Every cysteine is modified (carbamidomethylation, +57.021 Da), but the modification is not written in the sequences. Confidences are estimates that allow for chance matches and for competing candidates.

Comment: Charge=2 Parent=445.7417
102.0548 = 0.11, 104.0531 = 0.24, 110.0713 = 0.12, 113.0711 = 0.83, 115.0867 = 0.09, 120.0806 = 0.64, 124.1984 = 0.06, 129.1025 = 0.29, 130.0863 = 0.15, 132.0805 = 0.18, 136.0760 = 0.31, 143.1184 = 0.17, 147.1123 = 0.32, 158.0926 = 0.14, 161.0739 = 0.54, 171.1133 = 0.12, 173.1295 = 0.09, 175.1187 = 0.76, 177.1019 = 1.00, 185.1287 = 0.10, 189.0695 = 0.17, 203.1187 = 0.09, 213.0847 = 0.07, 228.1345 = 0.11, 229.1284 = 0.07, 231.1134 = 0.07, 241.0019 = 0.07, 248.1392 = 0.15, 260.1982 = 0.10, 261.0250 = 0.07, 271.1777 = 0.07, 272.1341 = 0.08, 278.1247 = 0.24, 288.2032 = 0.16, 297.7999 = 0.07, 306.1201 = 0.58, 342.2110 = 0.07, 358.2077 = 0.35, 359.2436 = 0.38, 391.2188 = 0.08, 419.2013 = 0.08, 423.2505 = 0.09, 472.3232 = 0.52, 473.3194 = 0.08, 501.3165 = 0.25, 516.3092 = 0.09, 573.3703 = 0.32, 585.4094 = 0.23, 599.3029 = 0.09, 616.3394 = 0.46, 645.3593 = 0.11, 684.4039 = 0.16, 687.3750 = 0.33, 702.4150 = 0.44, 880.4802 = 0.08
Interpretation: GMETLAIR
Confidence: near certain, 99%
Formula: C37H67N11O12S | Calculated mass: 889.4691 Da | Cleavages seen: 6 of 7 | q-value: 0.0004 | From protein: O-succinylhomoserine sulfhydrylase (metB, Q1LKJ0) | Location: 259-266 | Protein's organism: Cupriavidus metallidurans | Observed mass: 889.469 Da | Stretches of unproven order: G1-M2
Matched peaks: E immonium (102.05) | M immonium (104.05) | y(1)-NH3 (158.09) | a(2) (161.07) | y(1) (175.12) | b(2) (189.07) | y(2)-NH3 (271.18) | y(2) (288.20) | y(3)-NH3 (342.21) | y(3) (359.24) | y(4) (472.32) | y(5) (573.37) | y(6)-H2O (684.40) | y(6) (702.42)

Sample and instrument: Organism of origin: Cupriavidus metallidurans CH34. Sample conditions: medium: Tris-buffered mineral salt medium with sodium gluconate. The proteins were cleaved with trypsin. The mass spectrometer used was Orbitrap Exploris 480, with HCD as the fragmentation method.